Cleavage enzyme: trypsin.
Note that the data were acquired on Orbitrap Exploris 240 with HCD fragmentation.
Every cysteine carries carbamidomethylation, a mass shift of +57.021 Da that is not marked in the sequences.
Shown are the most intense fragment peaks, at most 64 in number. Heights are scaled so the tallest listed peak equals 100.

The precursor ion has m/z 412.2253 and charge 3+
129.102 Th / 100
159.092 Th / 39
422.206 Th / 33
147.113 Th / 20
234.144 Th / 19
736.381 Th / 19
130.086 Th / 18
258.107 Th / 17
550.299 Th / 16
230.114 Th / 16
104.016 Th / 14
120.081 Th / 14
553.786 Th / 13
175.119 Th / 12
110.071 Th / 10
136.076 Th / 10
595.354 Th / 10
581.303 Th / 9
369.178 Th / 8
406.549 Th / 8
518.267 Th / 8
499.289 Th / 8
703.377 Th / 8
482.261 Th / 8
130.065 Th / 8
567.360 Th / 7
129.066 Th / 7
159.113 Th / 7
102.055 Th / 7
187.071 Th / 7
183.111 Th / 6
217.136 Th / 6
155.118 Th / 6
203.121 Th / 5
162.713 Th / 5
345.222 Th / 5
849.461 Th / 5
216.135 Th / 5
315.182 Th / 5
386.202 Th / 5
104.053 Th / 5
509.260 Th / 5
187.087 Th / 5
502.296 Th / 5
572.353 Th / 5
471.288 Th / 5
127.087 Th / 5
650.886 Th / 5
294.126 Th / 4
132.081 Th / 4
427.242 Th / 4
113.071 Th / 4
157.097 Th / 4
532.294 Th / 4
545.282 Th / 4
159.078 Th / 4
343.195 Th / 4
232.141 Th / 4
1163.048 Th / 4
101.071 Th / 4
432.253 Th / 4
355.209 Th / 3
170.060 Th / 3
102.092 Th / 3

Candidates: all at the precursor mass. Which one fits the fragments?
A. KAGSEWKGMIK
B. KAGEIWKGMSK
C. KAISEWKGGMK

B.

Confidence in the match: 0.99
Peak identities: y1 (147.113); y2 (234.144); y4 (422.206); y5 (550.299); y6 (736.381); y7 (849.461); y9^2+ (518.267); y10^2+ (553.786); b4 (386.202); b5 (499.289); y1-H2O (129.102); y1-NH3 (130.086); y2-H2O (216.135); y5-H2O (532.294); y9-H2O^2+ (509.260); b2-NH3 (183.111); b3-H2O^2+ (120.081); b4-NH3 (369.178); b5-NH3 (482.261); a5 (471.288); precursor-NH3^3+ (406.549); AG-CO internal (101.071); AG internal (129.066); GE-CO internal (159.078); GE internal (187.071); AGE internal (258.107); WK internal (315.182); immonium E (102.055); immonium M (104.053); immonium W (159.092)